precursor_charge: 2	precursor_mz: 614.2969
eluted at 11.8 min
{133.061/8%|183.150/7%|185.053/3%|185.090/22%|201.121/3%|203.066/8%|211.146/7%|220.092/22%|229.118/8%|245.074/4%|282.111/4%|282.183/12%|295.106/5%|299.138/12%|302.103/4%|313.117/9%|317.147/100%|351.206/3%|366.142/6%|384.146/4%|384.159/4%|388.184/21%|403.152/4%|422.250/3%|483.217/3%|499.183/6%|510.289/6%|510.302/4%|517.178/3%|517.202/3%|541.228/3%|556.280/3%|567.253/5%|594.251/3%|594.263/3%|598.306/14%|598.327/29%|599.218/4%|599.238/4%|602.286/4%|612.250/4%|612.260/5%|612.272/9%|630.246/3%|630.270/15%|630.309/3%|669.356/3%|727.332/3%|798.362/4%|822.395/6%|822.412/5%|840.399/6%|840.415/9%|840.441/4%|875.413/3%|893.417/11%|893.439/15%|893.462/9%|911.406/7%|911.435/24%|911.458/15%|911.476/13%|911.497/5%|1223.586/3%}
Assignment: LDEGGSAPLAPSN [0.99]
Modifications: none
Calculated mass: 1226.5779 Da
Precursor error: +1.1 ppm
Bond coverage: 8 of 12
From protein: Two pore channel protein 1 (TPCN1, Q9ULQ1)
Organism: Homo sapiens
Neutral mass: 1226.579 Da
Assignments:
y3 317.147
y6 598.327
y2 220.092
y4 388.184
b7 630.270
b10 911.458
b10-H2O 893.439
y3-H2O 299.138
internal APL 282.183
b9 840.415
y1 133.061
y2-NH3 203.066
b2 229.118
internal PL 211.146
internal PL-CO 183.150
b9-H2O 822.395
b7-H2O 612.260
y7 669.356
b6-H2O 541.228
b8 727.332
a2 201.121

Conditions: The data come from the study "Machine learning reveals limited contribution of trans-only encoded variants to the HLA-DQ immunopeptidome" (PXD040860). Sampled organism(s): Homo sapiens. The sample: run type: fraction series; strain: IHW09090; material: HLA-homozygous B lymphoblastoid cells; medium: RPMI with 15% fetal bovine serum and sodium pyruvate; extract: HLA-DQ-bound peptides (SPVL3 antibody affinity eluate); fraction: RP-HPLC fraction 16. No protease was added before measurement. Spectra from TripleTOF 5600.